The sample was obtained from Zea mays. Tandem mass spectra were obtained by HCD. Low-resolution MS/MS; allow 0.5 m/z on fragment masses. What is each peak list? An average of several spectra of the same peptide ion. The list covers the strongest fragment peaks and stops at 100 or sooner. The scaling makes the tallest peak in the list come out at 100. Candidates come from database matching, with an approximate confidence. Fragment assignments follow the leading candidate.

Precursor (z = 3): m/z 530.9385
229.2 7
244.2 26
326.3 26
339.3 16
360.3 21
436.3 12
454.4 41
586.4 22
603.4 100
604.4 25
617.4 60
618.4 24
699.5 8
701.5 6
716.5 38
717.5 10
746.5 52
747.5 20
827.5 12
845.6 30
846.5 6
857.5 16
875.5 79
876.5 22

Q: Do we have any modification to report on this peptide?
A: No, there is none to report.

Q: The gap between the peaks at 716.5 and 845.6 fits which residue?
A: Measured gap 129.1 versus residue mass 129.0: a match to glutamate (E).

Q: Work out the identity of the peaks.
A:
ion	m/z
y3 +NVK	360.3
y5 +NE	603.4
y6 +L	716.5
y7 +E	845.6
b3 +KPL	339.3
b4 +D	454.4
b5 +Y	617.4
b6 +E	746.5
b7 +E	875.5
y2-NH3	229.2
y5-NH3	586.4
y6-NH3	699.5
y7-H2O	827.5
b4-H2O	436.3
b7-H2O	857.5
y5 isotope	604.4
b5 isotope	618.4
y6 isotope	717.5
b6 isotope	747.5
y7 isotope	846.5
b7 isotope	876.5

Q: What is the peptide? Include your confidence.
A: KPLDYEELNENVK 99%

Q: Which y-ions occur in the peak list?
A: y3, y5, y6 and y7.

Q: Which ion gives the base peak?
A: That peak, m/z 603.4, is y5: the last 5 residues (NENVK), charge 1+.